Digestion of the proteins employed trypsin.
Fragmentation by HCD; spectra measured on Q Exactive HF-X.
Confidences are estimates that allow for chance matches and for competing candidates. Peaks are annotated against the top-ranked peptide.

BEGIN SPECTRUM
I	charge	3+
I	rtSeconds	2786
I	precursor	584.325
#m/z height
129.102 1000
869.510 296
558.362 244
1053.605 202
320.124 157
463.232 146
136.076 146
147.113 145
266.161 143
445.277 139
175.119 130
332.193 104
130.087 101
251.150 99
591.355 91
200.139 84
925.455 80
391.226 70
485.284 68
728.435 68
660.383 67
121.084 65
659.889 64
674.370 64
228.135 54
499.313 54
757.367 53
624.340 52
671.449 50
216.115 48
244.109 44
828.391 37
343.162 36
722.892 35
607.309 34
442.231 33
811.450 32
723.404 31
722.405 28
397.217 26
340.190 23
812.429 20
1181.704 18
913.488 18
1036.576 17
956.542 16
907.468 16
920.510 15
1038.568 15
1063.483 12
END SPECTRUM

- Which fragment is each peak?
  y1: 147.11
y4: 332.19
y5: 445.28
y6: 558.36
y7: 671.45
y11: 1053.61
y12: 1181.70
y12²⁺: 591.36
y13²⁺: 659.89
b3: 320.12
y1-H2O: 129.10
y1-NH3: 130.09
y2-H2O: 200.14
y11-NH3: 1036.58
internal LGG: 228.14
internal KPGN: 397.22

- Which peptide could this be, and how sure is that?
  DGFIHKPGNNILLGGAK
Probability: 99%

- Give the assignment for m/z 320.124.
  Assignment for m/z 320.124: b3, i.e. the first 3 residues (DGF), charge 1+.